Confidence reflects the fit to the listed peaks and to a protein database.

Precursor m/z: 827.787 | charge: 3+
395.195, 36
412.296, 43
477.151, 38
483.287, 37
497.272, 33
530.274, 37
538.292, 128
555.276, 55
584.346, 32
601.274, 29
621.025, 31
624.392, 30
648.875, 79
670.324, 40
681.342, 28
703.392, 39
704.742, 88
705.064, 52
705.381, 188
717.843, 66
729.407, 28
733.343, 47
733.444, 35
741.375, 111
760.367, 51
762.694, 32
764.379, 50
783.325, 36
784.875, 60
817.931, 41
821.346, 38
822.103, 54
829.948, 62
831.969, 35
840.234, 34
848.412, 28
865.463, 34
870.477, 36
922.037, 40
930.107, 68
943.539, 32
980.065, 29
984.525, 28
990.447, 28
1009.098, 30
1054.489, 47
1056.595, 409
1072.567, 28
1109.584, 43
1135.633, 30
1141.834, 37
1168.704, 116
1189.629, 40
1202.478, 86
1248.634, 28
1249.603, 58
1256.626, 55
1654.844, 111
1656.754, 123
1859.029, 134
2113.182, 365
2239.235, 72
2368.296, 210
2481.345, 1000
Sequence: [+42.0106]-AGAQPGVHALQLEPPTVVETLRR
Reliability: good
Modifications: acetylation on the N-terminus
Monoisotopic mass: 2480.3500 Da
Bond coverage: 7 of 22
Neutral mass: 2480.339 Da
Order taken from the database: G2-Q4, P5-V7, A9-Q11, P14-R23
Peak annotations: 584.35 y10^2 | 648.88 y11^2 | 1859.03 y16 | 1056.60 y19^2 | 2368.30 y22 | 760.37 b8 | 1072.57 b11 | 822.10 p-17^3 | 2481.35 p

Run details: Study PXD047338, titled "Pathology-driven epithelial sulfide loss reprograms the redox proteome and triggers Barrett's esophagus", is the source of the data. The sample originates from Homo sapiens. The study examines protein persulfidation and total proteome changes in esophageal epithelium across healthy squamous, reflux-exposed (GERD) and metaplastic (Barrett's esophagus) tissue from patients. Experimental models altering hydrogen sulfide levels are also used. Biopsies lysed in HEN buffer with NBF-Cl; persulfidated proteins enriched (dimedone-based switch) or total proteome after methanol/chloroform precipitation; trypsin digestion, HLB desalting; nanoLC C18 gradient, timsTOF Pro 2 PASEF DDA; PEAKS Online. Recorded for this sample: material: esophageal biopsy. Proteins were digested with trypsin. Instrument = timsTOF Pro 2.